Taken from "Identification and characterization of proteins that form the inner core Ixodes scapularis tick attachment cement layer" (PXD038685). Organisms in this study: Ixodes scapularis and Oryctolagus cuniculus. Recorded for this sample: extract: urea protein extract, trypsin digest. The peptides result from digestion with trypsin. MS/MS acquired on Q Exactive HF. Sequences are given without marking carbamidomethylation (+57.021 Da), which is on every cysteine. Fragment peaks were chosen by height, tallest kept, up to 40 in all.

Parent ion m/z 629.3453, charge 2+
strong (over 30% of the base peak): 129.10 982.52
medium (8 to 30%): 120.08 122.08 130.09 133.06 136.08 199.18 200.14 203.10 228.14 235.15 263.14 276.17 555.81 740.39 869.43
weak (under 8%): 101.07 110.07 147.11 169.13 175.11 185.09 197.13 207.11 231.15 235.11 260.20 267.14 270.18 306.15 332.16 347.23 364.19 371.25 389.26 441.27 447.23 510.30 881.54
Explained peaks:
y1 147.11
y2 260.20
y3 347.23
y4 510.30
y6 740.39
y7 869.43
y8 982.52
y9^2+ 555.81
b2 276.17
b3 389.26
y1-H2O 129.10
y1-NH3 130.09
b3-H2O 371.25
b7-H2O^2+ 447.23
YSL internal 364.19
immonium F 120.08
immonium Y 136.08
Likeliest peptide: FKLETEYSLK [99%]
Modifications: none | Chemical formula: C59H92N12O18 | Monoisotopic mass: 1256.6653 Da | Precursor mass error: +8.6 ppm | Intensity explained: 58% | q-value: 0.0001 | Residues the ladder does not order: T5-E6